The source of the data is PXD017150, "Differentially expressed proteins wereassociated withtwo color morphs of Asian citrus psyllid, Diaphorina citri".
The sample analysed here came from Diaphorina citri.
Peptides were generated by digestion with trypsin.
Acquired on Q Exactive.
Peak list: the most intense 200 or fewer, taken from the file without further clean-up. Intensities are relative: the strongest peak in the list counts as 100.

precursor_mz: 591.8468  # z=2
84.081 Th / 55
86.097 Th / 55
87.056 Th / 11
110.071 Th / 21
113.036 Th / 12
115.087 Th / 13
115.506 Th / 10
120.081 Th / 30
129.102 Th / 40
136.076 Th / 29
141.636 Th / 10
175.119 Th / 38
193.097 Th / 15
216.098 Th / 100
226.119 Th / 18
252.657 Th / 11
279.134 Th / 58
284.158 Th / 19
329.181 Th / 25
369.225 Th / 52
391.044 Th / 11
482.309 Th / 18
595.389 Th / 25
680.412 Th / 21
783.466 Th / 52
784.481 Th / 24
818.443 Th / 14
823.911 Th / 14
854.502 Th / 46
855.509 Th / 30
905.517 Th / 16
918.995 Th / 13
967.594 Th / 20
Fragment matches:
175.119	y1 +R
967.594	y9
216.098	b3 +TGG
329.181	b4 +L
854.502	b9
86.097	imm(L/I)
855.509	b9 13C
Putative peptide: TGGLDLVVVPGR
Confidence in the match: 90%
Calculated monoisotopic mass: 1181.6768 Da
Matched intensity: 34%
Backbone bonds with an ion: 4 of 11
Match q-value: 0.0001
Protein match: 5-formyltetrahydrofolate cyclo-ligase (LOC103512125, A0A3Q0IZ18)
Observed mass: 1181.679 Da
Residues whose order the peaks leave open: T1-G3, D5-V9, P10-G11